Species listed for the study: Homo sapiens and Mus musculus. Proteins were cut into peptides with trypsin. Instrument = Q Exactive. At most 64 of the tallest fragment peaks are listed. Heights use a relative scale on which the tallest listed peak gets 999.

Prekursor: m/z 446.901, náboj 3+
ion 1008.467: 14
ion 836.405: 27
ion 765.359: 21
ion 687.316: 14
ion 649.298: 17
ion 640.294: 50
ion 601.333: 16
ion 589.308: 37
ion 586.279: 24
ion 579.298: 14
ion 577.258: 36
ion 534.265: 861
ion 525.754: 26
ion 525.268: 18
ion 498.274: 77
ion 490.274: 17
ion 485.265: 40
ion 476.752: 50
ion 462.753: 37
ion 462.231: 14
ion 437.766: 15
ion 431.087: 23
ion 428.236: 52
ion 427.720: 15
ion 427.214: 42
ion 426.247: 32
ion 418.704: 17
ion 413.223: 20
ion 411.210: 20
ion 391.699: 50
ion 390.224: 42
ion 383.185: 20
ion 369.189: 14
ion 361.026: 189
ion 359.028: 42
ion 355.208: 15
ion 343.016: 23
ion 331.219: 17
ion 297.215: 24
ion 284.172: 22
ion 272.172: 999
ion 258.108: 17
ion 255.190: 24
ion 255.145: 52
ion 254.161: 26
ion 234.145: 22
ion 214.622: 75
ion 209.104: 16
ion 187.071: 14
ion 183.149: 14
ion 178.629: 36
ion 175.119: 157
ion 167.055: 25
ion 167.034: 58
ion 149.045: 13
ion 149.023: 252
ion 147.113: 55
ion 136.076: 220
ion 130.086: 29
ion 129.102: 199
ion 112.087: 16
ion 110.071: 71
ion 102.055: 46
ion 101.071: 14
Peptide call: RRDPAGEAVDPR
Reliability: confident
Also possible: none found
Modifications: none
Theoretical neutral mass: 1337.6800 Da
Bond coverage: 6 of 11
Protein: Zinc finger CCHC domain-containing protein 3 (ZCCHC3, Q9NUD5)
Location: 101-112
Taxon: Homo sapiens
Order taken from the database: R1-D3, P4-E7
Assigned peaks: immonium E at 102.06 | immonium R-NH3 at 112.09 | y1 at 175.12 | internal GE at 187.07 | b3^2 at 214.62 | y2-H2O at 254.16 | y2-NH3 at 255.15 | internal AGE at 258.11 | y2 at 272.17 | y3-H2O at 369.19 | b7-NH3^2 at 383.19 | b7^2 at 391.70 | b3-NH3 at 411.21 | b8-NH3^2 at 418.70 | b8^2 at 427.21 | b3 at 428.24 | b9^2 at 476.75 | internal PAGEAV at 525.27 | b10-NH3^2 at 525.75 | b10^2 at 534.27 | b5-NH3 at 579.30 | b7-NH3 at 765.36 | b8-NH3 at 836.41 | y10-H2O at 1008.47
Likely co-fragmented peptide: AKADAEYYAAHK [z=3] - y1 at 147.11 | y2 at 284.17 | y3 at 355.21 | y4 at 426.25 | b6 at 586.28 | y5 at 589.31